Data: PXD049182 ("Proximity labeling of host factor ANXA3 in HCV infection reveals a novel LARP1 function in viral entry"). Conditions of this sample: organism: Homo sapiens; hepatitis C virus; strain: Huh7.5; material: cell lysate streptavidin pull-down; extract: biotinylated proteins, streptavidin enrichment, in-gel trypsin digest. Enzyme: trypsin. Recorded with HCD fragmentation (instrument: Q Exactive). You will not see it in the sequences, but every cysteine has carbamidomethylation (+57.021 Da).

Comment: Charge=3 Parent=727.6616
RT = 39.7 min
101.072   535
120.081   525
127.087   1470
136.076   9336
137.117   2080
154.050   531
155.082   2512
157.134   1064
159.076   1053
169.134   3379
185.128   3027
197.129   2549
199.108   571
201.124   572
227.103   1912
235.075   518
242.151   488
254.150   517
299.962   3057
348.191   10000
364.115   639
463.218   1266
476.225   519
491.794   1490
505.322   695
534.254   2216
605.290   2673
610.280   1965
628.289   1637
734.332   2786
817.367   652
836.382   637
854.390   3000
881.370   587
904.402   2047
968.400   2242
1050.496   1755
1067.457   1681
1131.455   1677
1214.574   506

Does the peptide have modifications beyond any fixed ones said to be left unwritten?
Yes, modified as follows: oxidation on M14 and a heavy SILAC label on R20.

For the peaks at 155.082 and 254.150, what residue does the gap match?
Here the gap is 99.068, a match for valine (V) with its residue mass of 99.068.

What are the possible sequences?
GPVSGTEPEPVYSM[Oxidation]EAADYR[Label:13C(6)15N(4)]
ID confidence: 99%

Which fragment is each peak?
185.13 y1 | 348.19 y2 | 463.22 y3 | 534.25 y4 | 605.29 y5 | 734.33 y6 | 881.37 y7 | 968.40 y8 | 1131.46 y9 | 155.08 b2 | 254.15 b3 | 628.29 b7 | 854.39 b9 | 1050.50 b11 | 817.37 y7-64 | 904.40 y8-64 | 610.28 b7-18 | 836.38 b9-18 | 127.09 a2 | 159.08 internal GT | 169.13 internal PV-28 | 197.13 internal PV | 199.11 internal EP-28 | 227.10 internal EP | 235.08 internal SM[Oxidation] | 364.12 internal SM[Oxidation]E | 136.08 immonium Y

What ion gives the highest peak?
The peak at m/z 348.191 is assigned to y2, which represents the last 2 residues (YR), charge 1+.